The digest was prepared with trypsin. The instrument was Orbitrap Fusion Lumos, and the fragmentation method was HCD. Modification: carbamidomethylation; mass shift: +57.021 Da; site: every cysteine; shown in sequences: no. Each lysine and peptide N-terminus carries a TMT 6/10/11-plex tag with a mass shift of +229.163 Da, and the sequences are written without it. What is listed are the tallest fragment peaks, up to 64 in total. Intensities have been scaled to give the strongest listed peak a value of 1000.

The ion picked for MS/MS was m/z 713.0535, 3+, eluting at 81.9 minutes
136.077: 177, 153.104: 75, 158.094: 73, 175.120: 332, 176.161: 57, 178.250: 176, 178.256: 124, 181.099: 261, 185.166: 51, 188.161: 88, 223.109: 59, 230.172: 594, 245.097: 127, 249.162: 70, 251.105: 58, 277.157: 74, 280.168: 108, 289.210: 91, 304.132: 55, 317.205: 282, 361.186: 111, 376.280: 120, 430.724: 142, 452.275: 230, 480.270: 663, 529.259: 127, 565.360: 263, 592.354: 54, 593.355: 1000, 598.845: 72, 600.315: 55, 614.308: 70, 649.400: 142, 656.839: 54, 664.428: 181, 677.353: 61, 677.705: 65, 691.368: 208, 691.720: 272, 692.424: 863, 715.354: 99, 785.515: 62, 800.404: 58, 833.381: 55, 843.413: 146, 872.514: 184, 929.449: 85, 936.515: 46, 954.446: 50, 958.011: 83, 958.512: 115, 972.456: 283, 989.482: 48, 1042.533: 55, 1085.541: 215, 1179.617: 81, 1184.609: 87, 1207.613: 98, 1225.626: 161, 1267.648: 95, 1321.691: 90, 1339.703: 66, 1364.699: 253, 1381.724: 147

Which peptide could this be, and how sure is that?
  SYLVPM[+15.9949]VIEQTNRGER - 99%

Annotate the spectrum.
b3 593.355, b4 692.424, b2 480.270, intact tag 230.172, y1 175.120, y8-NH3 972.456, b1 317.205, precursor-CH4SO+++ 691.720, a3 565.360, y3++ 181.099, a2 452.275, y9-NH3 1085.541, b6-CH4SO 872.514, a4 664.428, imm Y 136.077, y12-CH4SO 1381.724, y7-NH3 843.413, y7++ 430.724, internal PM[+15.9949] 245.097, y3 361.186, y6-NH3 715.354, a1 289.210, y10-NH3 1184.609, internal YL 277.157, y1-NH3 158.094, y5-NH3 614.308, internal YL-CO 249.162, y8 989.482, b6 936.515

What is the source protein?
ATP-dependent Clp protease proteolytic subunit 2 (clpP2, Q24S49), residues 2 to 17.

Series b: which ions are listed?
b1, b2, b3, b4 and b6.